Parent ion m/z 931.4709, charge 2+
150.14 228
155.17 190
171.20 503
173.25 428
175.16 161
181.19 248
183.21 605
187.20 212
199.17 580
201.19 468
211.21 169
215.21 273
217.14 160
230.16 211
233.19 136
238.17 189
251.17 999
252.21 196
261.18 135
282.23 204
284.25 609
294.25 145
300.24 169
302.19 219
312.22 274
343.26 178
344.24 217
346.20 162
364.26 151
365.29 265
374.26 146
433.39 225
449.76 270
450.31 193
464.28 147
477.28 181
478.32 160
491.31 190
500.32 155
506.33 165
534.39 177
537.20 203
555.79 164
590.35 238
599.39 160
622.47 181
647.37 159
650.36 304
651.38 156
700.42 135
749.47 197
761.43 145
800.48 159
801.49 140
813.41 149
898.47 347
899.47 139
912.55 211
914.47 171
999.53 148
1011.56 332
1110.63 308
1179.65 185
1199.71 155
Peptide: LSTPTYGDLNHLVSLTM
Match confidence: 0.99
Mods: none
Calculated monoisotopic mass: 1860.9292 Da
Mass error: -1.0 ppm
Explained intensity: 31%
Bonds covered: 8 of 16
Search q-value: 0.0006
Organism: Apis mellifera
Termini: one end was not made by the enzyme
Fragment ions:
251.17,y(2)
284.25,b(3)-H2O
183.21,b(2)-H2O
201.19,b(2)
173.25,a(2)
150.14,y(1)
302.19,b(3)
914.47,y(8)
346.20,y(3)-H2O
800.48,y(7)
500.32,b(5)
1199.71,y(11) or b(11)
364.26,y(3)
233.19,y(2)-H2O

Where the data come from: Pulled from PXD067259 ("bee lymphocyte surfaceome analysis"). The biological material was derived from Apis mellifera. The peptides result from digestion with trypsin. Peptides were fragmented with HCD and the spectra were recorded on Orbitrap Exploris 240. Fragments were measured at unit resolution, so match them within 0.5 m/z.